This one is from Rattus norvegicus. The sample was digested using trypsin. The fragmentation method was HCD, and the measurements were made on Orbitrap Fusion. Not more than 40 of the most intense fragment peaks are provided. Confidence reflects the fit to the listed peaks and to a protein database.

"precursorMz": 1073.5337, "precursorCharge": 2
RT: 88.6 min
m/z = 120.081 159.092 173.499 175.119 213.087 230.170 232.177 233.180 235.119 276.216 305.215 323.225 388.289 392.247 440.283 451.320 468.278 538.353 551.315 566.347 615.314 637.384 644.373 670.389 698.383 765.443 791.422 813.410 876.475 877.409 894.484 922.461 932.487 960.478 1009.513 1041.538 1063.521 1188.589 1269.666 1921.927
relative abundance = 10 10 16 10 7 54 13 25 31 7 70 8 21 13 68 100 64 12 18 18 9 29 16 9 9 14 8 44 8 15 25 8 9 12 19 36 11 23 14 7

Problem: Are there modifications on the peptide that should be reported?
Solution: Reportable modification: yes; a TMTpro tag on the N-terminus, oxidation on M2 and a TMTpro tag on K12.

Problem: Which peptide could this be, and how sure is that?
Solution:
* [TMTpro]-YM[Oxidation]FDFLDEQADK[TMTpro] | 0.99

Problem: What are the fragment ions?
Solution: imm. F 120.081, whole tag 305.215, a1 440.283, y1 451.320, b1 468.278, b2-CH4SO 551.315, y2 566.347, b2 615.314, y3 637.384, b3-CH4SO 698.383, y4 765.443, b4-CH4SO 813.410, y5-H2O 876.475, b4 877.409, y5 894.484, b5-CH4SO 960.478, y6 1009.513, p-CH4SO²⁺ 1041.538, b7-CH4SO 1188.589, y8 1269.666

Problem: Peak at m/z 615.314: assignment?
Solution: m/z 615.314 represents b2, namely the first 2 residues (YM), charge 1+.